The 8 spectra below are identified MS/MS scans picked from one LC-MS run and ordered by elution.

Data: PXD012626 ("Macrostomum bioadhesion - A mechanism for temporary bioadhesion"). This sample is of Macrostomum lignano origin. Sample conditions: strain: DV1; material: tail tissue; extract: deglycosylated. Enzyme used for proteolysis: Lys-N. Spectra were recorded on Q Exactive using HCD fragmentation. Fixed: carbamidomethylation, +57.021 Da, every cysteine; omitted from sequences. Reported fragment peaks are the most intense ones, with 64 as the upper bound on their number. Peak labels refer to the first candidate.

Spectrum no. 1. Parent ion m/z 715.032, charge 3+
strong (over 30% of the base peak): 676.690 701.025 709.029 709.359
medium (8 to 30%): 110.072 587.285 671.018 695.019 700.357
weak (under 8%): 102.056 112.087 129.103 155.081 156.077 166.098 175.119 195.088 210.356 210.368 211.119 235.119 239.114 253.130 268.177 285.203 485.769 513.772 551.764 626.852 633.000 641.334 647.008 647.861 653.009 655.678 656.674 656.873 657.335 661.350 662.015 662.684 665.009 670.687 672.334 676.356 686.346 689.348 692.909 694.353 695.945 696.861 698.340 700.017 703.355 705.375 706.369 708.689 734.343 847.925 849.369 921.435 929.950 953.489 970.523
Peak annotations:
| m/z | ion |
|---|---|
| 734.343 | y7 |
| 849.369 | y8 |
| 551.764 | y10(2+) |
| 587.285 | y11(2+) |
| 929.950 | y17(2+) |
| 672.334 | y18(3+) |
| 285.203 | b2 |
| 970.523 | b8 |
| 485.769 | b8(2+) |
| 647.861 | b11(2+) |
| 705.375 | b12(2+) |
| 921.435 | y17-NH3(2+) |
| 268.177 | b2-NH3 |
| 953.489 | b8-NH3 |
| 696.861 | b12-NH3(2+) |
| 847.925 | b15-NH3(2+) |
| 709.029 | precursor-H2O(3+) |
| 709.359 | precursor-NH3(3+) |
| 102.056 | imm(E) |
| 112.087 | imm(R-NH3) |
Putative peptide: KRAMPRTEAPRDTSNARAD
Confidence: strong
Could also be: none found

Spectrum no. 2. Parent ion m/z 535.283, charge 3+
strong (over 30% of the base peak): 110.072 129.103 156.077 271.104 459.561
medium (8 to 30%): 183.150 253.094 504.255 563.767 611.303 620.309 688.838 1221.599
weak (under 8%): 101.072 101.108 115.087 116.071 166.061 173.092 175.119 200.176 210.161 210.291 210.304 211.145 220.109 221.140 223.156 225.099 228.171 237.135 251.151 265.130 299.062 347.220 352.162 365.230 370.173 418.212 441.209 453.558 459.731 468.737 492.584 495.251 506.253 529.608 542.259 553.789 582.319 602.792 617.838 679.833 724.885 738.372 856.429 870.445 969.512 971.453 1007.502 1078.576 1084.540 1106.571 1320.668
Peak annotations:
| m/z | ion |
|---|---|
| 156.077 | y1 |
| 271.104 | y2 |
| 370.173 | y3 |
| 441.209 | y4 |
| 542.259 | y5 |
| 506.253 | y9(2+) |
| 563.767 | y10(2+) |
| 620.309 | y11(2+) |
| 688.838 | y12(2+) |
| 459.561 | y12(3+) |
| 738.372 | y13(2+) |
| 492.584 | y13(3+) |
| 228.171 | b2 |
| 365.230 | b3 |
| 582.319 | b10(2+) |
| 617.838 | b11(2+) |
| 724.885 | b13(2+) |
| 253.094 | y2-H2O |
| 352.162 | y3-H2O |
| 1221.599 | y11-H2O |
| 611.303 | y11-H2O(2+) |
| 679.833 | y12-H2O(2+) |
| 210.161 | b2-H2O |
| 211.145 | b2-NH3 |
| 347.220 | b3-H2O |
| 101.108 | a1 |
| 200.176 | a2 |
| 529.608 | precursor-NH3(3+) |
| 173.092 | internal TA |
| 223.156 | internal HL-CO |
| 237.135 | internal VH |
| 251.151 | internal HL |
| 101.072 | imm(Q) |
| 110.072 | imm(H) |
Putative peptide: KVHLDRANQTAVDH
Confidence: very strong
Could also be: none found

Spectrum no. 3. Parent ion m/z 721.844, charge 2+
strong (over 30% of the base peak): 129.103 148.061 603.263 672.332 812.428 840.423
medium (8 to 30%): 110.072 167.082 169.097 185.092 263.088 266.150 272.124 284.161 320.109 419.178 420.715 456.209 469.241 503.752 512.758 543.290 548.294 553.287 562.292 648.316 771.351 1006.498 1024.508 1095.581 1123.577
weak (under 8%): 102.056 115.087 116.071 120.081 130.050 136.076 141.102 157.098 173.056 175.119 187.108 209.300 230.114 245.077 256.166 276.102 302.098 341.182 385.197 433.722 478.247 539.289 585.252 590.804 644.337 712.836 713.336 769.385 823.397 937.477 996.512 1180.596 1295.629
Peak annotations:
| m/z | ion |
|---|---|
| 148.061 | y1 |
| 263.088 | y2 |
| 320.109 | y3 |
| 419.178 | y4 |
| 603.263 | y6 |
| 771.351 | y8 |
| 543.290 | b4 |
| 672.332 | b5 |
| 769.385 | b6 |
| 385.197 | b6(2+) |
| 840.423 | b7 |
| 420.715 | b7(2+) |
| 937.477 | b8 |
| 469.241 | b8(2+) |
| 1024.508 | b9 |
| 512.758 | b9(2+) |
| 1123.577 | b10 |
| 562.292 | b10(2+) |
| 1180.596 | b11 |
| 590.804 | b11(2+) |
| 1295.629 | b12 |
| 648.316 | b12(2+) |
| 130.050 | y1-H2O |
| 245.077 | y2-H2O |
| 302.098 | y3-H2O |
| 585.252 | y6-H2O |
| 823.397 | b7-NH3 |
| 1006.498 | b9-H2O |
| 503.752 | b9-H2O(2+) |
| 553.287 | b10-H2O(2+) |
| 644.337 | a5 |
| 812.428 | a7 |
| 996.512 | a9 |
| 1095.581 | a10 |
| 712.836 | precursor-H2O(2+) |
| 713.336 | precursor-NH3(2+) |
| 129.103 | internal VG-CO |
| 141.102 | internal PA-CO |
| 157.098 | internal VG |
| 167.082 | internal PS-H2O |
| 169.097 | internal PA |
| 173.056 | internal GD |
| 185.092 | internal PS |
| 187.108 | internal SV |
| 266.150 | internal PAP |
| 272.124 | internal VGD |
| 284.161 | internal PSV |
| 341.182 | internal PSVG |
| 456.209 | internal PSVGD |
| 102.056 | imm(E) |
Putative peptide: KREEEPAPSVGDE
Confidence: very strong
Could also be: none found

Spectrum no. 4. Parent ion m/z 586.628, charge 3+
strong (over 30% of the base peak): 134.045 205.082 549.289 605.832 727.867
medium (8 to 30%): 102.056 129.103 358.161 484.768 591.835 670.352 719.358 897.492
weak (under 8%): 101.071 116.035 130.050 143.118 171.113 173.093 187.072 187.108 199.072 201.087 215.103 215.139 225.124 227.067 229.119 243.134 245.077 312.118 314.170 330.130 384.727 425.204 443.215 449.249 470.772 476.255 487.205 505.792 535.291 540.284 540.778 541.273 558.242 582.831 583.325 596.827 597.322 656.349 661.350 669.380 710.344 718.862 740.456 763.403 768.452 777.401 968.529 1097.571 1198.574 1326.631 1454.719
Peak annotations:
| m/z | ion |
|---|---|
| 134.045 | y1 |
| 205.082 | y2 |
| 669.380 | b5 |
| 768.452 | b6 |
| 384.727 | b6(2+) |
| 897.492 | b7 |
| 449.249 | b7(2+) |
| 968.529 | b8 |
| 484.768 | b8(2+) |
| 1097.571 | b9 |
| 549.289 | b9(2+) |
| 605.832 | b10(2+) |
| 670.352 | b11(2+) |
| 1454.719 | b12 |
| 727.867 | b12(2+) |
| 777.401 | b13(2+) |
| 116.035 | y1-H2O |
| 187.072 | y2-H2O |
| 476.255 | b8-NH3(2+) |
| 540.284 | b9-H2O(2+) |
| 540.778 | b9-NH3(2+) |
| 596.827 | b10-H2O(2+) |
| 597.322 | b10-NH3(2+) |
| 661.350 | b11-H2O(2+) |
| 718.862 | b12-H2O(2+) |
| 719.358 | b12-NH3(2+) |
| 740.456 | a6 |
| 143.118 | internal VA-CO |
| 171.113 | internal VA |
| 173.093 | internal EA-CO |
| 187.108 | internal DV-CO |
| 201.087 | internal EA |
| 215.103 | internal DV |
| 215.139 | internal EL-CO |
| 225.124 | internal EL-H2O |
| 227.067 | internal ED-H2O |
| 229.119 | internal VE |
| 243.134 | internal EL |
| 245.077 | internal ED |
| 312.118 | internal EAE-H2O |
| 314.170 | internal AEL |
| 330.130 | internal EAE |
| 358.161 | internal LED |
| 443.215 | internal EAEL |
| 487.205 | internal ELED |
| 101.071 | imm(Q) |
| 102.056 | imm(E) |
Putative peptide: KQRQQVEAELEDVAD
Confidence: very strong
Could also be: none found

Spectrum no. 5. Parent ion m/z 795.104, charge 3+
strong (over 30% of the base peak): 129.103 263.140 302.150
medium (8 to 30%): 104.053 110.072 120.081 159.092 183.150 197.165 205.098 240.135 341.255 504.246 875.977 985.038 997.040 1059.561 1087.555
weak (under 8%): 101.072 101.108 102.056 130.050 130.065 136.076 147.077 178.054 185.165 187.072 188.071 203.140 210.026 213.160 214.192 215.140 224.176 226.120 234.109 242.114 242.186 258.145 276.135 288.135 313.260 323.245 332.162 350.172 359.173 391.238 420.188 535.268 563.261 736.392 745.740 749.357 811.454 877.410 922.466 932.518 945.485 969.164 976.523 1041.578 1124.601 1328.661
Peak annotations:
| m/z | ion |
|---|---|
| 263.140 | y2 |
| 391.238 | y3 |
| 242.186 | b2 |
| 341.255 | b3 |
| 811.454 | b14(2+) |
| 875.977 | b15(2+) |
| 932.518 | b16(2+) |
| 997.040 | b17(2+) |
| 224.176 | b2-H2O |
| 323.245 | b3-H2O |
| 101.108 | a1 |
| 214.192 | a2 |
| 313.260 | a3 |
| 101.072 | imm(Q) |
| 102.056 | imm(E) |
| 104.053 | imm(M) |
Putative peptide: KIVINKDQNRLSPDEIEKMI
Confidence: strong
Could also be: none found

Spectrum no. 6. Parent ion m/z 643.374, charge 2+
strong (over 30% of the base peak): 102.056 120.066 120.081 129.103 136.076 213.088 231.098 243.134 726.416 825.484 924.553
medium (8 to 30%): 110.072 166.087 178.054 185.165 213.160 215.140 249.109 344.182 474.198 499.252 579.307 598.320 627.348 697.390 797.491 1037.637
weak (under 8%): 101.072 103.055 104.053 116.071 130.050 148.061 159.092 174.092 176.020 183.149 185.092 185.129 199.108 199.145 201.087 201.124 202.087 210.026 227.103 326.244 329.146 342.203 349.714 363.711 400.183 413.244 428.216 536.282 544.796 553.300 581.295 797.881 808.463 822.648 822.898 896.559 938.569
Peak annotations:
| m/z | ion |
|---|---|
| 120.066 | y1 |
| 249.109 | y2 |
| 627.348 | b6 |
| 726.416 | b7 |
| 363.711 | b7(2+) |
| 825.484 | b8 |
| 413.244 | b8(2+) |
| 924.553 | b9 |
| 1037.637 | b10 |
| 102.056 | y1-H2O |
| 231.098 | y2-H2O |
| 344.182 | y3-H2O |
| 808.463 | b8-NH3 |
| 797.491 | a8 |
| 896.559 | a9 |
| 329.146 | internal NDV |
| 342.203 | internal VLE |
| 400.183 | internal GLND |
| 428.216 | internal NDVV |
Putative peptide: KVGLNDVVVLET
Confidence: very strong
Could also be: none found

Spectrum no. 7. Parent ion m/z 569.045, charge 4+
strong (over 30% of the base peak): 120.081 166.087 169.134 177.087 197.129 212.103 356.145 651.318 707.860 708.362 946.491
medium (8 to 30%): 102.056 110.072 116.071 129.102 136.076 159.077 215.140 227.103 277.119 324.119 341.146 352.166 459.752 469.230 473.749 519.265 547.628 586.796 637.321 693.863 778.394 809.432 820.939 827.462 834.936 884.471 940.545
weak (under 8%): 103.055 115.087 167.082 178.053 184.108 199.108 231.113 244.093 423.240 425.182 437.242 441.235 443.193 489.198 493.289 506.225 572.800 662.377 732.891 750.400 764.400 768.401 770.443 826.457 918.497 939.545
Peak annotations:
| m/z | ion |
|---|---|
| 166.087 | y1 |
| 506.225 | y4 |
| 493.289 | b4 |
| 768.401 | b7 |
| 778.394 | b13(2+) |
| 519.265 | b13(3+) |
| 834.936 | b14(2+) |
| 884.471 | b15(2+) |
| 277.119 | y2-H2O |
| 489.198 | y4-NH3 |
| 341.146 | internal PNE |
| 102.056 | imm(E) |
| 110.072 | imm(H) |
| 120.081 | imm(F) |
Putative peptide: KNLHSTSPNFIRCIVPNEF
Confidence: strong
Could also be: none found

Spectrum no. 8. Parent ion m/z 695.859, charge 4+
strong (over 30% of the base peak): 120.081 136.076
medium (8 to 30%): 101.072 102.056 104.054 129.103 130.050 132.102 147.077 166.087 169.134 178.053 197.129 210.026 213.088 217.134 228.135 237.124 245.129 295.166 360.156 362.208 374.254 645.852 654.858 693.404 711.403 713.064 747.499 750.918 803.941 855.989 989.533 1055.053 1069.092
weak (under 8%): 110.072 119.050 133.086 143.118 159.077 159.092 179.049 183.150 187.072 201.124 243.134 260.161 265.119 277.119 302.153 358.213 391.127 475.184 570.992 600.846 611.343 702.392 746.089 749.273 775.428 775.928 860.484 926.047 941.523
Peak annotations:
| m/z | ion |
|---|---|
| 132.102 | y1 |
| 295.166 | y2 |
| 747.499 | b6 |
| 374.254 | b6(2+) |
| 611.343 | b10(2+) |
| 654.858 | b11(2+) |
| 711.403 | b12(2+) |
| 775.428 | b13(2+) |
| 803.941 | b14(2+) |
| 860.484 | b15(2+) |
| 989.533 | b18(2+) |
| 1055.053 | b19(2+) |
| 645.852 | b11-H2O(2+) |
| 702.392 | b12-H2O(2+) |
| 201.124 | internal SI |
| 217.134 | internal PF-CO |
| 237.124 | internal TY-CO |
| 245.129 | internal PF |
| 265.119 | internal TY |
| 277.119 | internal FE |
| 358.213 | internal LPF |
| 360.156 | internal PFD |
| 475.184 | internal PFDD |
| 101.072 | imm(Q) |
| 102.056 | imm(E) |
| 104.054 | imm(M) |
| 110.072 | imm(H) |
| 120.081 | imm(F) |
| 136.076 | imm(Y) |
| 775.928 | b13(2+) isotope |
Putative peptide: KRIHVLPFDDSIQGLSGNMFETYL
Confidence: strong
Could also be: none found